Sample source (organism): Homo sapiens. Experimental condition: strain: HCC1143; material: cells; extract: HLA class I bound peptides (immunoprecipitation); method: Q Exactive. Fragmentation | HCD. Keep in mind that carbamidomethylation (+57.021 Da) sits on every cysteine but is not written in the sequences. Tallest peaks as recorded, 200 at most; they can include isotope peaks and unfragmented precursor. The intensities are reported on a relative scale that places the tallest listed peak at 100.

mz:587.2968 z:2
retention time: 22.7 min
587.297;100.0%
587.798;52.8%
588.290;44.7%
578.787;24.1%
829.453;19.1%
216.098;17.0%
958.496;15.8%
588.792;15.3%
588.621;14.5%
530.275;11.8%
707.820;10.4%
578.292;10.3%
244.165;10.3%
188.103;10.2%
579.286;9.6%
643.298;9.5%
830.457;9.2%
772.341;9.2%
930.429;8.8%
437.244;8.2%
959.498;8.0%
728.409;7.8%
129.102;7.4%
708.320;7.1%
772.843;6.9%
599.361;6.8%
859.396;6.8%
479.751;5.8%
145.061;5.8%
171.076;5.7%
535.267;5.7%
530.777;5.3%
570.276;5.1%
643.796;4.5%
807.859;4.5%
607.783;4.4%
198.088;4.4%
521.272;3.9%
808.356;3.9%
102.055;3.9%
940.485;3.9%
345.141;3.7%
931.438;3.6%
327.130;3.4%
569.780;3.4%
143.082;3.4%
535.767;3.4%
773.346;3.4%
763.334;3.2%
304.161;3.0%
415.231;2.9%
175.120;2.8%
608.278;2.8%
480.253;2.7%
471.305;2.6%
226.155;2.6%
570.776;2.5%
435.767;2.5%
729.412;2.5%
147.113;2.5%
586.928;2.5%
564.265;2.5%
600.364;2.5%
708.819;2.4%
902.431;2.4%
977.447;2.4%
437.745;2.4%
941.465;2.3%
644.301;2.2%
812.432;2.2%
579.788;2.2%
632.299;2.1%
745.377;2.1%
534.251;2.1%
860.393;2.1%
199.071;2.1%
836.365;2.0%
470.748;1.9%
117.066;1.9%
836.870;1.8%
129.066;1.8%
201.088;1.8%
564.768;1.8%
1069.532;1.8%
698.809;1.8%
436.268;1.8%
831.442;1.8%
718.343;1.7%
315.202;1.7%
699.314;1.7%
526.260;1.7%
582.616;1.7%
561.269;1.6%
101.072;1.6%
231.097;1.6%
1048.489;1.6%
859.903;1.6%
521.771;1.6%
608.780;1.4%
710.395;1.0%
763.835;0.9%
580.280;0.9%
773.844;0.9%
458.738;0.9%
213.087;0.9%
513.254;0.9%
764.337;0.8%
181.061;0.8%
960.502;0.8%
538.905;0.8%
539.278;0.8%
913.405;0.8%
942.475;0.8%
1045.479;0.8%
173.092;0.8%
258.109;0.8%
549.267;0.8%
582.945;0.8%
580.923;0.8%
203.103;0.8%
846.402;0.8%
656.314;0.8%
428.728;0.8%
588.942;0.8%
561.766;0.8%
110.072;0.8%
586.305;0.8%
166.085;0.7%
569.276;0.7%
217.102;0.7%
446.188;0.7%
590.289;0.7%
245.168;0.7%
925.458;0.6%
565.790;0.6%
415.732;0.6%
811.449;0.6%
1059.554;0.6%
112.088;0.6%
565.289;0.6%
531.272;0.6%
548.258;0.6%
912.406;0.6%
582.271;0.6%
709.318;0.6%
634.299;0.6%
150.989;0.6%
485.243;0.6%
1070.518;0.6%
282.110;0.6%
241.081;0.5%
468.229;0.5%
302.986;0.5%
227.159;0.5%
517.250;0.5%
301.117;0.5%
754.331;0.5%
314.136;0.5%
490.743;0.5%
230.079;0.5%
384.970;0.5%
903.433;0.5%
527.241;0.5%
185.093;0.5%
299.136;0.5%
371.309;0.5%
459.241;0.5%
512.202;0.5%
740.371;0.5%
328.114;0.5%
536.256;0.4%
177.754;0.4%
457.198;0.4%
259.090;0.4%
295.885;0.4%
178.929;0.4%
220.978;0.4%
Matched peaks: 147.113 (y1 +K); 244.165 (y2 +P); 315.202 (y3 +A); 471.305 (y4 +R); 599.361 (y5 +Q); 728.409 (y6 +E); 829.453 (y7 +T); 415.231 (y7(2+)); 958.496 (y8 +E); 479.751 (y8(2+)); 1059.554 (y9 +T); 530.275 (y9(2+)); 216.098 (b2 +NT); 345.141 (b3 +E); 446.188 (b4 +T); 859.396 (b7 +EQR); 930.429 (b8 +A); 129.102 (y1-H2O); 226.155 (y2-H2O); 710.395 (y6-H2O); 811.449 (y7-H2O); 812.432 (y7-NH3); 940.485 (y8-H2O); 941.465 (y8-NH3); 470.748 (y8-H2O(2+)); 521.272 (y9-H2O(2+)); 198.088 (b2-H2O); 199.071 (b2-NH3); 327.130 (b3-H2O); 328.114 (b3-NH3); 913.405 (b8-NH3); 188.103 (a2); 902.431 (a8); 578.292 (prec-H2O(2+)); 578.787 (prec-NH3(2+)); 587.297 (prec(2+)); 203.103 (internal TE-CO); 213.087 (internal TE-H2O); 231.097 (internal TE); 258.109 (internal EQ); 101.072 (Q immonium); 102.055 (E immonium); 112.088 (R-NH3 immonium); 217.102 (b2 M+1); 227.159 (y2-H2O M+1); 245.168 (y2 M+1); 415.732 (y7(2+) M+1); 480.253 (y8(2+) M+1); 521.771 (y9-H2O(2+) M+1); 530.777 (y9(2+) M+1); 579.286 (prec-NH3(2+) M+1); 579.788 (prec-NH3(2+) M+2); 587.798 (prec(2+) M+1); 600.364 (y5 M+1); 729.412 (y6 M+1); 830.457 (y7 M+1); 860.393 (b7 M+1); 903.433 (a8 M+1); 931.438 (b8 M+1); 942.475 (y8-NH3 M+1); 959.498 (y8 M+1); 960.502 (y8 M+2)
Putative peptide: NTETEQRAPK
Confidence: confident
PTMs: none
Monoisotopic mass: 1172.5786 Da
Error: +0.4 ppm
Intensity explained: 60%
Order not fixed by the main ion series: none